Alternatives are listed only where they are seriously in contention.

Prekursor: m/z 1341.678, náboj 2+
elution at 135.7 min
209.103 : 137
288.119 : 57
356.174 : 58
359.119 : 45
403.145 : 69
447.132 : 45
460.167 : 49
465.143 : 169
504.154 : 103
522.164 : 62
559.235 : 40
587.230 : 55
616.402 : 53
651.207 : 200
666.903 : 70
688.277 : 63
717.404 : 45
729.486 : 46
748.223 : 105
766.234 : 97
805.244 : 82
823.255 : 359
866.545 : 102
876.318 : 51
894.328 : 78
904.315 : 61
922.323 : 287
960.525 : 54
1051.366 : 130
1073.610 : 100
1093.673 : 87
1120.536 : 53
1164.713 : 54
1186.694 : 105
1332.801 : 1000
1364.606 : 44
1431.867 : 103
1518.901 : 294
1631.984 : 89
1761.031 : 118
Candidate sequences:
  C(+39.99)GYTGEDGVEISVPAAGAVHLATALLK 0.70
Measured neutral mass: 2681.341 Da
Peak assignments:
288.119 → int(TGE)
359.119 → int(GEDG)
403.145 → int(TGED)
447.132 → b4-H2O
465.143 → b4
504.154 → b5-H2O
522.164 → b5
616.402 → y6
651.207 → b6
666.903 → y14²⁺
729.486 → y7
748.223 → b7-H2O
766.234 → b7
805.244 → b8-H2O
823.255 → b8
866.545 → y8
894.328 → a9
904.315 → b9-H2O
922.323 → b9
1051.366 → b10
1093.673 → y11
1164.713 → y12
1332.801 → y14
1431.867 → y15
1518.901 → y16
1631.984 → y17
1761.031 → y18

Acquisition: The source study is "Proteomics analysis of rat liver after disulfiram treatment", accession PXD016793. Species sampled: Rattus norvegicus. Conditions of this sample: strain: Sprague-Dawley; material: liver; treatment: disulfiram; dose: 100 mg/kg body weight; medium: standard diet; time: 12 weeks. The protease used was trypsin. Spectra were acquired by HCD fragmentation; the instrument was Q Exactive.